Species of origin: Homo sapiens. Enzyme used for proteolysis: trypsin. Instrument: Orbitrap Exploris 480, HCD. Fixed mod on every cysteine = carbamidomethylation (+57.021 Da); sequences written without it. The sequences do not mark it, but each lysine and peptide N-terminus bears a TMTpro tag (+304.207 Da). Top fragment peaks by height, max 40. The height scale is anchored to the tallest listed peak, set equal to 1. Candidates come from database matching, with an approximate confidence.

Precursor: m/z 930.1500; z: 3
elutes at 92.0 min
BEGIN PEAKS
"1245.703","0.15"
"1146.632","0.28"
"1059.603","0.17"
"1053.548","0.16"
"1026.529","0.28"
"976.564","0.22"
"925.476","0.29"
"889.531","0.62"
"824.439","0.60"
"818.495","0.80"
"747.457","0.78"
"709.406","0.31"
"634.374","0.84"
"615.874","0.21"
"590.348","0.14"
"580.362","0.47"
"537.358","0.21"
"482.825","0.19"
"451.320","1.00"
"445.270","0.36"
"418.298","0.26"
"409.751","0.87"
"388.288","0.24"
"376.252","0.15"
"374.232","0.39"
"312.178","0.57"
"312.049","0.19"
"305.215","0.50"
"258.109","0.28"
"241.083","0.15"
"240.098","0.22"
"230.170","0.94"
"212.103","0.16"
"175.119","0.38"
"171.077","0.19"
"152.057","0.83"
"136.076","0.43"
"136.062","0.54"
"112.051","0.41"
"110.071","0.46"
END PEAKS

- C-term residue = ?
  Lysine (K)

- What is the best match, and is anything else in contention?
  LSELAASTSVQEQNTTDEEK (confidence 99%)

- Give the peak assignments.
  240.098 internal QE-18; 258.109 internal QE; 305.215 whole tag; 418.298 b1; 451.320 y1; 580.362 y2; 634.374 b3; 709.406 y3; 747.457 b4; 818.495 b5; 824.439 y4; 889.531 b6; 925.476 y5; 976.564 b7; 1026.529 y6; 1059.603 b8-18; 1146.632 b9-18; 1245.703 b10-18

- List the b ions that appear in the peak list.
  b1, b3, b4, b5, b6 and b7.

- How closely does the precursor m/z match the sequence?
  Theory gives m/z 930.1496; the error is then +0.4 ppm.

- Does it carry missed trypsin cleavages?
  The peptide contains none.